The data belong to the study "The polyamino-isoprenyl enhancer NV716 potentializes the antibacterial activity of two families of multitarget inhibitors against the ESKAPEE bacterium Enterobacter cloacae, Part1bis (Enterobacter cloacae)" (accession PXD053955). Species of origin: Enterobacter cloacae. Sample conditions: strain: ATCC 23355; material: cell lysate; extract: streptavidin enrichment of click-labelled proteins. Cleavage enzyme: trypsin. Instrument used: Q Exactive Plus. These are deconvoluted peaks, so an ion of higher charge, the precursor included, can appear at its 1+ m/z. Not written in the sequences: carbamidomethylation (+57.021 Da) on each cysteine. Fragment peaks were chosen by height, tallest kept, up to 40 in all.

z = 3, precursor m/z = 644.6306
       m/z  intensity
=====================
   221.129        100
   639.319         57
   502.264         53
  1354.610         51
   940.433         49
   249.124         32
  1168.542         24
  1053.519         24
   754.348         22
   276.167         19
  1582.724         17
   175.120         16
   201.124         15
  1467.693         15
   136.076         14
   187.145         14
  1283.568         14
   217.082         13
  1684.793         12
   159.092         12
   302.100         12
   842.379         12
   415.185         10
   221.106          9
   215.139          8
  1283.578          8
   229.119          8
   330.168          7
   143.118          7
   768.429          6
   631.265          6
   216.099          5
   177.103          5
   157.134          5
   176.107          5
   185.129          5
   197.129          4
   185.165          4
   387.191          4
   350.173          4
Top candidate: TFTDIADDIWDHPETR, probability 99%
Explained intensity: 84%
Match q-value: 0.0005
Precursor neutral mass: 1930.870 Da
Labelled peaks: y1+ +R (175.120); y2+ +T (276.167); y4+ +PE (502.264); y5+ +H (639.319); y6+ +D (754.348); y7+ +W (940.433); y8+ +I (1053.519); y9+ +D (1168.542); y10+ +D (1283.568); y11+ +A (1354.610); y12+ +I (1467.693); y13+ +D (1582.724); y14++ +T (842.379); b2+ +TF (249.124); b3+ +T (350.173); a2+ (221.129); internal-IA-CO (157.134); internal-IA (185.129); internal-DI-CO (201.124); internal-TD (217.082); internal-DI (229.119); internal-ADD (302.100); internal-TDI (330.168); internal-DIAD (415.185); imm(W) (159.092)